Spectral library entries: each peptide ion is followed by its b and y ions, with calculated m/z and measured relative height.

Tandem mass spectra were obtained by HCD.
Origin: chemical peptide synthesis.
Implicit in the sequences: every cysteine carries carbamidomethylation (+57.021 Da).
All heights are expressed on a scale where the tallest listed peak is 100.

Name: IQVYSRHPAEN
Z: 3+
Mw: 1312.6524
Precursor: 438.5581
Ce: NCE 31
MZ: [133.061,242.150,262.103,333.140,341.218,374.211,405.696,430.193,442.741,487.228,491.267,536.762,567.252,591.307,591.314,600.791,723.353,747.415,810.385,884.474,973.449,1072.517]
I: [100.0,88.9,22.2,6.9,11.4,2.1,7.6,76.4,28.0,30.9,6.5,85.2,5.9,20.0,20.0,49.3,7.5,14.8,33.3,25.0,46.8,3.4]
label: ["y1+","b2+","y2+","y3+","b3+","b6++","y7++","y4+","b7++","y8++","b8++","y9++","y5+","b10++","b5+","y10++","y6+","b6+","y7+","b7+","y8+","y9+"]

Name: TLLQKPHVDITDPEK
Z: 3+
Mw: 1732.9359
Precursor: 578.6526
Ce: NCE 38
MZ: [147.113,215.139,276.155,328.223,373.208,456.282,488.235,516.795,527.264,575.791,589.283,639.838,702.367,817.394,916.462,1032.584,1053.521,1150.574,1278.669]
I: [30.0,46.3,15.9,3.9,100.0,1.1,5.1,3.6,7.6,8.8,9.3,5.1,9.0,17.4,11.6,1.0,6.5,29.0,2.7]
label: ["y1+","b2+","y2+","b3+","y3+","b4+","y4+","b9++","y9++","y10++","y5+","y11++","y6+","y7+","y8+","b9+","y9+","y10+","y11+"]

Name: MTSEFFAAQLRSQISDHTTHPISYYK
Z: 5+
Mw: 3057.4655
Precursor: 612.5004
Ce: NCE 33
MZ: [147.113,233.095,310.176,320.127,385.708,454.237,473.239,555.285,560.271,623.814,644.990,673.356,681.328,725.371,749.050,770.408,772.729,781.386,821.752,870.775,907.467,1008.515,1023.524,1109.563]
I: [73.2,58.0,46.1,7.6,45.9,6.8,11.0,21.7,44.7,29.7,10.5,26.6,10.4,36.7,71.7,95.0,100.0,11.4,61.2,50.9,24.8,20.4,30.4,13.0]
label: ["y1+","b2+","y2+","b3+","y6++","y7++","y3+","y9++","y4+","y10++","y16+++","y5+","y11++","y18+++","y19+++","y6+","y20+++","y13++","y21+++","y22+++","y7+","y8+","y17++","y9+"]

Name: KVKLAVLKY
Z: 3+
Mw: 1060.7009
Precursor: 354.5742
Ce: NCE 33
MZ: [182.081,228.171,261.668,310.176,356.266,417.776,423.260,469.350,522.329,540.387,593.366,639.455,706.450,752.539,834.545]
I: [51.5,28.4,2.7,100.0,8.9,6.9,37.6,3.3,9.9,7.4,12.9,5.0,6.9,2.1,2.9]
label: ["y1+","b2+","y4++","y2+","b3+","y7++","y3+","b4+","y4+","b5+","y5+","b6+","y6+","b7+","y7+"]

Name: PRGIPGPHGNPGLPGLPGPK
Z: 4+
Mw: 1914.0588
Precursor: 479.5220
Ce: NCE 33
MZ: [147.113,244.166,254.161,261.163,301.187,333.203,338.200,398.240,406.730,424.267,435.241,492.262,511.324,540.789,568.345,569.299,578.341,625.841,665.398,675.394,812.453,869.474,983.517]
I: [5.0,6.1,1.9,1.1,3.8,62.4,0.9,37.8,8.2,9.7,9.9,100.0,3.3,6.6,18.5,68.7,4.6,7.6,53.6,1.7,2.4,1.5,2.9]
label: ["y1+","y2+","b2+","b5++","y3+","y7++","b7++","y4+","b8++","b4+","b9++","b10++","y5+","b11++","y6+","b12++","b6+","b13++","y7+","b7+","b8+","b9+","b10+"]

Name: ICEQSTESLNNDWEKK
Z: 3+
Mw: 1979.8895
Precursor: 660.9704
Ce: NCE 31
MZ: [147.113,274.122,275.208,403.165,404.250,531.223,567.283,590.330,631.804,682.328,705.357,725.844,789.873,819.400,854.395,933.442,934.410,1046.526,1133.559,1262.601,1363.649,1450.681]
I: [25.8,51.2,24.3,8.1,6.5,7.3,14.4,25.9,5.8,7.3,8.5,37.1,25.6,19.5,64.0,53.6,100.0,6.2,31.6,14.9,5.3,8.6]
label: ["y1+","b2+","y2+","b3+","y3+","b4+","y9++","y4+","y10++","y11++","y5+","y12++","y13++","y6+","y14++","y7+","y15++","y8+","y9+","y10+","y11+","y12+"]

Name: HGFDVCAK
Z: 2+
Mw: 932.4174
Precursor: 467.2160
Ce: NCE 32
MZ: [147.113,195.088,218.150,278.629,342.156,378.181,457.183,477.249,556.251,592.276,716.282,739.344,787.319,796.366]
I: [87.2,79.7,60.0,4.1,15.0,61.9,80.4,38.6,71.9,15.3,42.8,30.0,18.7,100.0]
label: ["y1+","b2+","y2+","b5++","b3+","y3+","b4+","y4+","b5+","y5+","b6+","y6+","b7+","y7+"]

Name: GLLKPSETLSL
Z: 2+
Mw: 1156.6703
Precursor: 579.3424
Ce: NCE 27
MZ: [132.102,171.113,219.134,284.197,332.218,412.292,413.737,433.266,470.279,494.290,513.795,725.419,746.393,826.467,874.488,939.551,987.572,1026.583]
I: [30.0,13.5,100.0,9.7,4.1,2.3,6.7,2.4,2.9,3.0,15.2,19.1,33.3,55.7,17.6,72.5,15.3,18.0]
label: ["y1+","b2+","y2+","b3+","y3+","b4+","b8++","y4+","b9++","y9++","b10++","b7+","y7+","b8+","y8+","b9+","y9+","b10+"]

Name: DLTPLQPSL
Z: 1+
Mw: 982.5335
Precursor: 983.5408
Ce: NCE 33
MZ: [132.102,219.134,229.118,316.187,330.166,427.219,444.245,540.303,557.329,654.382,668.361,755.430]
I: [5.0,69.2,30.1,100.0,51.6,40.3,36.8,48.4,23.6,87.4,72.7,10.8]
label: ["y1+","y2+","b2+","y3+","b3+","b4+","y4+","b5+","y5+","y6+","b6+","y7+"]

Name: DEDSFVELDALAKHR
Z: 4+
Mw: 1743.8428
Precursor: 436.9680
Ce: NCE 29
MZ: [175.119,220.640,245.077,256.159,308.519,312.178,312.701,348.219,360.104,384.556,405.733,440.273,447.136,462.275,511.310,526.796,576.330,594.204,624.394,649.864,693.273,695.431,810.458,923.542]
I: [22.8,1.0,24.3,3.6,2.4,17.4,8.9,26.0,15.8,2.0,49.3,17.1,25.4,61.3,44.7,100.0,17.0,12.3,14.3,1.9,2.6,11.1,16.5,2.4]
label: ["y1+","y3++","b2+","y4++","y8+++","y2+","y5++","y6++","b3+","y10+++","y7++","y3+","b4+","y8++","y4+","y9++","y10++","b5+","y5+","y11++","b6+","y6+","y7+","y8+"]

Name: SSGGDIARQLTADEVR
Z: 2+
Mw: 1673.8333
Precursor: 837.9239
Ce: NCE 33
MZ: [175.071,175.119,232.093,274.187,289.114,403.230,404.141,436.715,493.257,517.225,518.257,543.781,544.296,579.299,579.815,588.262,589.294,636.357,690.342,693.870,701.334,722.381,744.363,750.892,794.408,803.426,872.422,931.484,985.506,1086.554,1157.591,1158.623,1272.618,1401.661,1500.729]
I: [4.7,49.3,0.7,100.0,2.5,74.4,13.5,0.6,0.6,4.5,5.5,0.9,2.5,1.0,4.0,2.2,6.2,85.4,12.9,2.0,3.0,1.3,8.1,4.1,1.8,9.3,3.5,11.4,5.5,3.6,3.1,2.4,40.7,25.9,5.6]
label: ["b2+","y1+","b3+","y2+","b4+","y3+","b5+","b9++","b10++","b6+","y4+","b11++","y9++","b12++","y10++","b7+","y5+","y11++","y6+","y12++","b14++","y13++","b8+","y14++","y15++","y7+","b9+","y8+","b10+","b11+","b12+","y10+","b13+","b14+","b15+"]

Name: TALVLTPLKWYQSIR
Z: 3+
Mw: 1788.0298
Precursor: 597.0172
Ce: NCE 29
MZ: [173.092,175.119,286.176,288.203,375.235,385.245,426.722,490.769,498.329,503.294,547.311,595.838,599.376,646.362,666.357,702.904,752.438,808.980,844.498,852.436,980.531,1093.615,1190.668,1291.716,1404.800]
I: [70.7,5.4,51.2,1.4,5.3,16.3,1.0,10.8,4.6,12.2,4.6,100.0,1.7,69.9,16.0,74.5,85.2,92.5,8.1,30.2,10.3,3.7,22.3,3.1,1.4]
label: ["b2+","y1+","b3+","y2+","y3+","b4+","y6++","y7++","b5+","y4+","y8++","y9++","b6+","y10++","y5+","y11++","y12++","y13++","y14++","y6+","y7+","y8+","y9+","y10+","y11+"]

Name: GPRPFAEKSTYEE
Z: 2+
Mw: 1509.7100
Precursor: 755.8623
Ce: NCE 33
MZ: [148.060,155.081,277.103,311.183,378.195,440.166,442.243,485.759,536.283,541.214,555.304,617.814,626.341,628.246,678.825,682.336,755.383,883.478,885.384,970.510,1071.558,1200.542,1234.621,1363.664]
I: [9.0,3.2,22.6,45.9,2.9,18.5,7.5,19.6,22.2,4.2,18.9,19.7,33.3,2.4,1.8,28.5,100.0,68.5,3.1,19.2,19.8,7.9,8.5,2.0]
label: ["y1+","b2+","y2+","b3+","b7++","y3+","b8++","b9++","b10++","y4+","b5+","b11++","b6+","y5+","y11++","b12++","b7+","b8+","y7+","b9+","b10+","y10+","b11+","b12+"]